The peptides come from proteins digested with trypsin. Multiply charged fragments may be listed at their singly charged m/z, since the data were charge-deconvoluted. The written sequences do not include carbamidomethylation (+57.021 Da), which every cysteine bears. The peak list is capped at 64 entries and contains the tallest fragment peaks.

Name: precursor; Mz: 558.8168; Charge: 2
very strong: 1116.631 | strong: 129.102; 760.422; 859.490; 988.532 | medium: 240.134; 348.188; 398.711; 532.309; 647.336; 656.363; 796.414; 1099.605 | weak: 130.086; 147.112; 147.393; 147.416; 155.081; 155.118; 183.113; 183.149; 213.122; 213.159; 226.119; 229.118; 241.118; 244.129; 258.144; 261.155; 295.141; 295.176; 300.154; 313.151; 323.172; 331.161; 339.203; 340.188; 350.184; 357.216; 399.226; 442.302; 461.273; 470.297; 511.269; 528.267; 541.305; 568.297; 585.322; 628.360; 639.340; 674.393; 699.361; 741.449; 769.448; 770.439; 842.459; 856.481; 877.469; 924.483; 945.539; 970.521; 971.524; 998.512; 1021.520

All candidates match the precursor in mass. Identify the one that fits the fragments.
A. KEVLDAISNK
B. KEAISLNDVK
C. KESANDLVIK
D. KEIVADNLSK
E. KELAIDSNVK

Answer: A

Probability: 0.99
Identified fragments:
y1-H2O: 129.102
y1-NH3: 130.086
y1: 147.112
internal VL: 213.159
internal EV: 229.118
b2-H2O: 240.134
b2-NH3: 241.118
y2-NH3: 244.129
b2: 258.144
y2: 261.155
internal LDA: 300.154
y3-NH3: 331.161
b3-H2O: 339.203
b3-NH3: 340.188
y3: 348.188
b3: 357.216
internal VLDA: 399.226
a4: 442.302
y4: 461.273
b4: 470.297
y5: 532.309
b5-NH3: 568.297
b5: 585.322
b6-NH3: 639.340
y6: 647.336
b6: 656.363
a7: 741.449
y7: 760.422
b7: 769.448
y8-NH3: 842.459
b8: 856.481
y8: 859.490
b9: 970.521
y9: 988.532
precursor: 1116.631